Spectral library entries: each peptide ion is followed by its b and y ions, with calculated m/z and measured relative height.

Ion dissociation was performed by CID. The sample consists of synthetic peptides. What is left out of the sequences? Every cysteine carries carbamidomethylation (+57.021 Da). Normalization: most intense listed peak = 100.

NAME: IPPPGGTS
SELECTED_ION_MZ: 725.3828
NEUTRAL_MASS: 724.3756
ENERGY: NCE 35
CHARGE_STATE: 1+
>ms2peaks
308.197 2% [b3]
418.193 4% [y5]
515.246 100% [y6]
519.293 1% [b6]
612.299 43% [y7]
620.340 4% [b7]

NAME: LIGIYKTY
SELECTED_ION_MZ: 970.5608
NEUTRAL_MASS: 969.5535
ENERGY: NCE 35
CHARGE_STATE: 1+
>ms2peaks
284.197 2% [b3]
397.281 7% [b4]
411.224 10% [y3]
560.344 20% [b5]
574.287 15% [y4]
687.371 3% [y5]
688.439 25% [b6]
744.393 22% [y6]
789.487 100% [b7]
857.477 2% [y7]

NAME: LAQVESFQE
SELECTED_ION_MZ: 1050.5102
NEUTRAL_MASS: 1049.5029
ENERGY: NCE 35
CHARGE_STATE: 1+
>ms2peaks
313.187 3% [b3]
412.255 3% [b4]
423.187 3% [y3]
510.219 5% [y4]
541.298 21% [b5]
628.330 51% [b6]
639.262 10% [y5]
738.330 14% [y6]
775.398 75% [b7]
866.389 18% [y7]
903.457 100% [b8]
937.426 3% [y8]

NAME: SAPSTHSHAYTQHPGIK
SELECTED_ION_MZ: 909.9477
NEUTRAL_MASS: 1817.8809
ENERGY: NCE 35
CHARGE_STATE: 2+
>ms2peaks
317.218 2% [y3]
414.271 41% [y4]
551.330 8% [y5]
581.268 4% [b6]
619.817 1% [y11(2+)]
634.786 2% [b12(2+)]
668.300 6% [b7]
679.389 5% [y6]
688.347 8% [y12(2+)]
703.316 2% [b13(2+)]
738.871 8% [y13(2+)]
751.842 2% [b14(2+)]
780.436 21% [y7]
782.387 2% [y14(2+)]
805.359 8% [b8]
830.913 100% [y15(2+)]
836.895 19% [b16(2+)]
866.432 3% [y16(2+)]
876.396 13% [b9]
943.500 14% [y8]
1014.537 17% [y9]
1039.459 12% [b10]
1140.507 5% [b11]
1151.596 21% [y10]
1238.628 23% [y11]
1268.565 14% [b12]
1375.687 6% [y12]
1405.624 43% [b13]

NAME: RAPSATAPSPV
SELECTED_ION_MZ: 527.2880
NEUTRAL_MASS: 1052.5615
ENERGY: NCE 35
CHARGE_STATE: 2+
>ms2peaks
215.139 57% [y2]
228.146 2% [b2]
302.171 3% [y3]
376.706 2% [b8(2+)]
399.224 68% [y4]
412.230 2% [b4]
420.222 3% [b9(2+)]
468.749 10% [b10(2+)]
470.261 16% [y5]
483.267 7% [b5]
571.309 4% [y6]
584.315 17% [b6]
655.352 100% [b7]
752.405 3% [b8]
826.430 3% [y9]
839.437 65% [b9]

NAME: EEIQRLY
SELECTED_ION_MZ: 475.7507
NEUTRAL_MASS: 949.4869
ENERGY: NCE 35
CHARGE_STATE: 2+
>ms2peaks
182.081 71% [y1]
259.092 9% [b2]
290.166 2% [y4(2+)]
295.165 19% [y2]
328.672 4% [b5(2+)]
346.708 32% [y5(2+)]
372.177 5% [b3]
385.214 9% [b6(2+)]
411.229 6% [y6(2+)]
451.266 100% [y3]
500.235 1% [b4]
579.325 44% [y4]
656.336 7% [b5]
692.409 19% [y5]
769.420 20% [b6]

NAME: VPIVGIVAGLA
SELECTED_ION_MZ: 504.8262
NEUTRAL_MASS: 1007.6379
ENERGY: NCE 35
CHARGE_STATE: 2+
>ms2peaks
260.160 8% [y3]
331.198 23% [y4]
409.281 23% [b4]
430.266 38% [y5]
466.302 15% [b5]
543.350 8% [y6]
579.386 38% [b6]
600.372 15% [y7]
678.455 54% [b7]
749.492 38% [b8]
806.513 100% [b9]
919.598 23% [b10]